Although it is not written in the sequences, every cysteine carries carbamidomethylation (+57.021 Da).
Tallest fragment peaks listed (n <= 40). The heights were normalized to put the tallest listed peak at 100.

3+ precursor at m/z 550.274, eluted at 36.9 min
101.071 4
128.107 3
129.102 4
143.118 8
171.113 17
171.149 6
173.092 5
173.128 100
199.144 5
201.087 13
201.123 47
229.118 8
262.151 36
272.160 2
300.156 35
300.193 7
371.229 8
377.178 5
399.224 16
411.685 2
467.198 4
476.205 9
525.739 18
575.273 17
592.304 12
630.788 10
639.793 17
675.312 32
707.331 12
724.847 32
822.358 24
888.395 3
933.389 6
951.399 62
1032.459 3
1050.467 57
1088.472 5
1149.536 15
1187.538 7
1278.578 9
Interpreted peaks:
- 143.118: int(VA-CO)
- 171.113: int(VA)
- 171.149: int(VV-CO)
- 173.092: int(AE-CO)
- 173.128: a2
- 199.144: int(VV)
- 201.087: int(AE)
- 201.123: b2
- 229.118: int(EV)
- 262.151: y2
- 300.156: int(VAE)
- 300.193: b3
- 371.229: b4
- 377.178: y3
- 399.224: int(VVAE)
- 411.685: y7++
- 467.198: y8-H2O++
- 476.205: y8++
- 525.739: y9++
- 575.273: y10++
- 592.304: y5
- 630.788: y11-H2O++
- 639.793: y11++
- 675.312: y12++
- 707.331: y6
- 724.847: y13++
- 822.358: y7
- 933.389: y8-H2O
- 951.399: y8
- 1032.459: y9-H2O
- 1050.467: y9
- 1149.536: y10
- 1278.578: y11
Suggested sequence: TVVAEVVEDDSKDSR, probability 0.99
PTMs: none | Chemical formula: C67H113N19O29 | Intensity explained: 96% | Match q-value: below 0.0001 | Taxon: Toxoplasma gondii | Measured neutral mass: 1647.800 Da

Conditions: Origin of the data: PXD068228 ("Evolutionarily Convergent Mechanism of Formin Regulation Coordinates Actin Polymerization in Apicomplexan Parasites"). organism=Toxoplasma gondii ME49. Experimental condition: strain: ME49; extract: in-gel tryptic digest. Proteins were proteolysed with trypsin. Mass spectrometer: Orbitrap Eclipse.